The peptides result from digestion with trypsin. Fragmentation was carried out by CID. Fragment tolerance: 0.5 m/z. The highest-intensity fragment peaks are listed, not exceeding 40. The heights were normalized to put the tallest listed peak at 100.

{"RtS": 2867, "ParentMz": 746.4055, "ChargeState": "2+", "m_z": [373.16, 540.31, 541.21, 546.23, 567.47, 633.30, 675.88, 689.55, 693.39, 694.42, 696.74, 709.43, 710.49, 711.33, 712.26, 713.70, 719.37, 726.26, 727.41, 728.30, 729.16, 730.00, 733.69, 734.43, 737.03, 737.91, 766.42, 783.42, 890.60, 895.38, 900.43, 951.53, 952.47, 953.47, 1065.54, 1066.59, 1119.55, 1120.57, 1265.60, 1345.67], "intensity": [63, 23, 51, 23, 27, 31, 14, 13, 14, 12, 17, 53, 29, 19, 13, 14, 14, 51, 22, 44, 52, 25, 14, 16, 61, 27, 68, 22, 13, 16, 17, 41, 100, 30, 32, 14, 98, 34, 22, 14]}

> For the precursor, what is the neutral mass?
1490.796 Da, the result of (m/z minus 1.00728) times 2.

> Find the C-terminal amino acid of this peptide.
K, lysine.

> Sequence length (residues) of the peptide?
Length: 15 residues.

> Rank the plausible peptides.
- LLAELGEGPAPAPEK | 99%

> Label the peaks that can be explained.
373.16 = y3 | 541.21 = y5 | 709.43 = y7 | 766.42 = y8 | 895.38 = y9 | 952.47 = y10 | 1065.54 = y11 | 1265.60 = y13 | 633.30 = y13^2 | 540.31 = b5 | 726.26 = b7 | 783.42 = b8 | 951.53 = b10 | 1119.55 = b12 | 1345.67 = b14 | 737.03 = parent-18^2 | 710.49 = y7 isotope | 727.41 = b7 isotope | 953.47 = y10 isotope | 1066.59 = y11 isotope | 1120.57 = b12 isotope

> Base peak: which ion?
m/z 952.47 = y10; the last 10 residues (GEGPAPAPEK), charge 1+.

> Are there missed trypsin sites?
Missed sites: 0.

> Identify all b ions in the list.
b5, b7, b8, b10, b12 and b14.

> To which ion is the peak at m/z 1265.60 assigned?
Peak m/z 1265.60 -> y13: the last 13 residues (AELGEGPAPAPEK), charge 1+.